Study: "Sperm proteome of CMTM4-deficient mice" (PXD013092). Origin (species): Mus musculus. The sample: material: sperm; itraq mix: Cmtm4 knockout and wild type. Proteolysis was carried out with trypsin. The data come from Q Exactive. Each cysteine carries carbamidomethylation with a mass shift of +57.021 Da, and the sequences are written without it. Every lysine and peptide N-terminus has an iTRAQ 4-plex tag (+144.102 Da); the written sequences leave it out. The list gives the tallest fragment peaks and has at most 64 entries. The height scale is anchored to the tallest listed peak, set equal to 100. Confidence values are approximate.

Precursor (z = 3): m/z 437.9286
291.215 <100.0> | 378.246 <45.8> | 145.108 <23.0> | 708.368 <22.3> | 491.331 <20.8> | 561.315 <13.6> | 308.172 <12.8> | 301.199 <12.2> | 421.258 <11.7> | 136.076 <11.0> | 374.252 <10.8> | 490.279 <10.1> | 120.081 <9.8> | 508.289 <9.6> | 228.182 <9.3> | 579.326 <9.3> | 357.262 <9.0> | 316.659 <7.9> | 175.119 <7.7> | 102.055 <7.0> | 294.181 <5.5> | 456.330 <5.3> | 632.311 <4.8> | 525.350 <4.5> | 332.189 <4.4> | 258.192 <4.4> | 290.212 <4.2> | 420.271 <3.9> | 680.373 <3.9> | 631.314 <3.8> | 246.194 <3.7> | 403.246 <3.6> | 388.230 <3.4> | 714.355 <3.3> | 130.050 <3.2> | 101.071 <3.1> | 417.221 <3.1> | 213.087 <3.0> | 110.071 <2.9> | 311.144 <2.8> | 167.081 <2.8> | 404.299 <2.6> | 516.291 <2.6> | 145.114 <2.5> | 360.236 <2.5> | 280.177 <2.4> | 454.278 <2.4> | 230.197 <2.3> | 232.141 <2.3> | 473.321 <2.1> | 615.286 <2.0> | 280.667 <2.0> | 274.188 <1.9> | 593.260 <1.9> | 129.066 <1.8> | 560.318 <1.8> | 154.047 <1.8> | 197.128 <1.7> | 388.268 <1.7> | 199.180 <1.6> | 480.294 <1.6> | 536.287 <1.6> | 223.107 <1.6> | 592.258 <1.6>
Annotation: {"291.215": "y1+", "378.246": "y2+", "145.108": "intact tag", "708.368": "b5+", "491.331": "y3+", "561.315": "b4-H2O+", "308.172": "b1+", "421.258": "b2+", "136.076": "Y immonium", "490.279": "b3-H2O+", "508.289": "b3+", "579.326": "b4+", "102.055": "E immonium", "680.373": "a5+", "403.246": "b2-H2O+", "360.236": "y2-H2O+", "280.177": "a1+", "473.321": "y3-H2O+", "274.188": "y1-NH3+", "480.294": "a3+"}
Potential peptides:
#1 YLSAEILSK (0.99)
Precursor error: -3.8 ppm; Bond coverage: 8 of 8; Source protein: Regulator of G-protein signaling 22 (Rgs22, G3UYX5); Protein's organism: Mus musculus; Precursor neutral mass: 1310.764 Da; Stretches of unproven order: none